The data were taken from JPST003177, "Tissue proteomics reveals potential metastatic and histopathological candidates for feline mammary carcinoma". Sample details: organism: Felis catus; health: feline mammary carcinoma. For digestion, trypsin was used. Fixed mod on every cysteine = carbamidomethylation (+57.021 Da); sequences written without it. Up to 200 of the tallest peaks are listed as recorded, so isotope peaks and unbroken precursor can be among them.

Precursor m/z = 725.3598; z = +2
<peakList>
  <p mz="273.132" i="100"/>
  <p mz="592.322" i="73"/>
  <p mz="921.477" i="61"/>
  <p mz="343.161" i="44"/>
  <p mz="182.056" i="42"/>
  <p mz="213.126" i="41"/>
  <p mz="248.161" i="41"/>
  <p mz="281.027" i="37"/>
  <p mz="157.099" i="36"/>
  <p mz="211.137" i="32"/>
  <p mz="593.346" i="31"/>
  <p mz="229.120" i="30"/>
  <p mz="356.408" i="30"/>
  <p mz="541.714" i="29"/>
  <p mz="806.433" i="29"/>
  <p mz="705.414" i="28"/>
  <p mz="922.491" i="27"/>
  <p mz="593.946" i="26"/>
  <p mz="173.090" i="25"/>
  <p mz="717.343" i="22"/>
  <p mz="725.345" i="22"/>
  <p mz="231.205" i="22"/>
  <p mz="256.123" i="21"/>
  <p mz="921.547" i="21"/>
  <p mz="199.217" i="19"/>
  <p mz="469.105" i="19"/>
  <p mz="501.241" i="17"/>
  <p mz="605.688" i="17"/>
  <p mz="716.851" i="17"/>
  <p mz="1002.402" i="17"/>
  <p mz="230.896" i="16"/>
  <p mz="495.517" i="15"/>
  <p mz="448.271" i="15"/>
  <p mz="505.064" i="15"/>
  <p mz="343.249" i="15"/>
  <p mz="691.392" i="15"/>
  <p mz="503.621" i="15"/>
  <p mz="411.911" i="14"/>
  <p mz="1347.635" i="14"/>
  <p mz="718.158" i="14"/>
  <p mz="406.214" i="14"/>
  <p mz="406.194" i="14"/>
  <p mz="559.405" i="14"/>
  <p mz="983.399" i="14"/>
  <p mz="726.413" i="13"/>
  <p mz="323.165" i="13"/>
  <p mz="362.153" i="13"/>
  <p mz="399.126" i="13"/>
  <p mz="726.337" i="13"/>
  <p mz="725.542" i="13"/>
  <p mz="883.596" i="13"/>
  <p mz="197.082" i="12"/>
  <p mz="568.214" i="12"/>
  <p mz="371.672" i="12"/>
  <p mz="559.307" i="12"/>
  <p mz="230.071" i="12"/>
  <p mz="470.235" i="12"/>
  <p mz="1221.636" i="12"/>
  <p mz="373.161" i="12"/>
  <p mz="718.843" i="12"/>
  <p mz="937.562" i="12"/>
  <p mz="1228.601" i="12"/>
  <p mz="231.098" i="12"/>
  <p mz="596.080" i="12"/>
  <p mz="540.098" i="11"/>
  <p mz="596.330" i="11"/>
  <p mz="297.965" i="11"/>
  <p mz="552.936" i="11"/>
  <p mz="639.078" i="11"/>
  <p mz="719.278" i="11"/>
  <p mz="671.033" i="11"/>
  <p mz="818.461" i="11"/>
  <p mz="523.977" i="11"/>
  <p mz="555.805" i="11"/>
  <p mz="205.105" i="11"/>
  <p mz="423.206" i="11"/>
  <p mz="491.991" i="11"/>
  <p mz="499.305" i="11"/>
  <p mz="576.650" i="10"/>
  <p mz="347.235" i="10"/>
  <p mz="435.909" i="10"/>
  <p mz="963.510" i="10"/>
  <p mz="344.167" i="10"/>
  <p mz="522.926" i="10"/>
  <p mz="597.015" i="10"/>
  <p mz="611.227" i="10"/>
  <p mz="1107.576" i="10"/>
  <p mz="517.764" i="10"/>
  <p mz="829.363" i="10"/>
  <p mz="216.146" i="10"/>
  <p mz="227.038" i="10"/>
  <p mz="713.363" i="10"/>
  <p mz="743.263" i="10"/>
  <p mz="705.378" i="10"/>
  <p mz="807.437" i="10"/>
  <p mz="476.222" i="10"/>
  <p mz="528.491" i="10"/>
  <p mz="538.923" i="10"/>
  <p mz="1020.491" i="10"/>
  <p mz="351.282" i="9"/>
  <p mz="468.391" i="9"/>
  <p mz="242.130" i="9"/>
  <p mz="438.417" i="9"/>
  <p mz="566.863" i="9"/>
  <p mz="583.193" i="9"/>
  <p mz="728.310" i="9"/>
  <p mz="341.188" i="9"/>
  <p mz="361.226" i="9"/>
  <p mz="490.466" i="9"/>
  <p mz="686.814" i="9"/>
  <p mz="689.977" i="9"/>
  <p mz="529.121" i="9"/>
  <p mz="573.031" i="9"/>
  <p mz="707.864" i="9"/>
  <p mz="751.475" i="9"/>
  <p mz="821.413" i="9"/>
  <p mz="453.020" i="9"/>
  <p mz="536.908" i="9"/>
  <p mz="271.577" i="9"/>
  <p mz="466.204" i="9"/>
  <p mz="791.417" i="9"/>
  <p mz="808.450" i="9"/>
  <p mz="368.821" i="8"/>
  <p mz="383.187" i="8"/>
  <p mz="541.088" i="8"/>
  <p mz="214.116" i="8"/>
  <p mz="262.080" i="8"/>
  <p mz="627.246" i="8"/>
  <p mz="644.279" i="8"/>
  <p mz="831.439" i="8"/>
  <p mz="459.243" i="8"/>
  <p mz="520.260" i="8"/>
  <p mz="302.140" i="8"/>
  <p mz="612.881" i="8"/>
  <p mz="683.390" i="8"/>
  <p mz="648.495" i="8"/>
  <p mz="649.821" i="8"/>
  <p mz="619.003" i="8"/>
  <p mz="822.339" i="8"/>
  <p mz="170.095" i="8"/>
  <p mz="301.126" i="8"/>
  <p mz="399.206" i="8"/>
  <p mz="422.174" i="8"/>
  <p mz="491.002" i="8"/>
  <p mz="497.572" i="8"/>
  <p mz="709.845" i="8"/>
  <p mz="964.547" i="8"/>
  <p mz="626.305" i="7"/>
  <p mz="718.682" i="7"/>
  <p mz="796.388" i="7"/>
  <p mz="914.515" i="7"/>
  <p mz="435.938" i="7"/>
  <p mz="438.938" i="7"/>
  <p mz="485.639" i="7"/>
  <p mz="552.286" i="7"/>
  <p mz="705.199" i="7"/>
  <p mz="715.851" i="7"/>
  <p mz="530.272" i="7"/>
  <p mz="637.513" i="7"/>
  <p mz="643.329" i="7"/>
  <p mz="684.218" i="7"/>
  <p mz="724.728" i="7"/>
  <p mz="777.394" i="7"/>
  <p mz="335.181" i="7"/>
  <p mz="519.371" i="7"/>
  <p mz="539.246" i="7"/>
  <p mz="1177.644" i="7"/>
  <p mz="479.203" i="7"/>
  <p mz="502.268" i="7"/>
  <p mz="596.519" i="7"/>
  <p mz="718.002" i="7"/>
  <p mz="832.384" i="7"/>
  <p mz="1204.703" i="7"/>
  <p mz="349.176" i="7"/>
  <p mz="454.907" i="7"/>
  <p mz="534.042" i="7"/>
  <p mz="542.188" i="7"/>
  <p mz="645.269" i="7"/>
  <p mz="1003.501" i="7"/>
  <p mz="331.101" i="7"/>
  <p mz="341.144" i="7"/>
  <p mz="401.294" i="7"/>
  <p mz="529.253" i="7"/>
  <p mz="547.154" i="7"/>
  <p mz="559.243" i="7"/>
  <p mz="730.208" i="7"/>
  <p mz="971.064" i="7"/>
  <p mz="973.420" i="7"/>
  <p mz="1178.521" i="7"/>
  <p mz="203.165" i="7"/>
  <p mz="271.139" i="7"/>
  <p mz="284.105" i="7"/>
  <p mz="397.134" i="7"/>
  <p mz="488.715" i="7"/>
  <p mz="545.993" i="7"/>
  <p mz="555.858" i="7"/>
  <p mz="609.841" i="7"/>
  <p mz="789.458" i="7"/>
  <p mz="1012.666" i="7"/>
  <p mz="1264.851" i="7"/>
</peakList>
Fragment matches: 229.120 b2 | 248.161 y2 | 343.161 b3 | 344.167 b3 iso1 | 347.235 y3 | 448.271 y4 | 592.322 y6 | 627.246 b5-NH3 | 644.279 b5 | 705.414 y7 | 716.851 precursor-NH3++ | 921.477 y9 | 1107.576 y10
Call: LDNWDTLGSTVTK
How sure: 99%
Mods: none | Formula: C63H100N16O23 | Monoisotopic mass: 1448.7147 Da | Neutral mass: 1448.705 Da | Specificity: one end was not made by the enzyme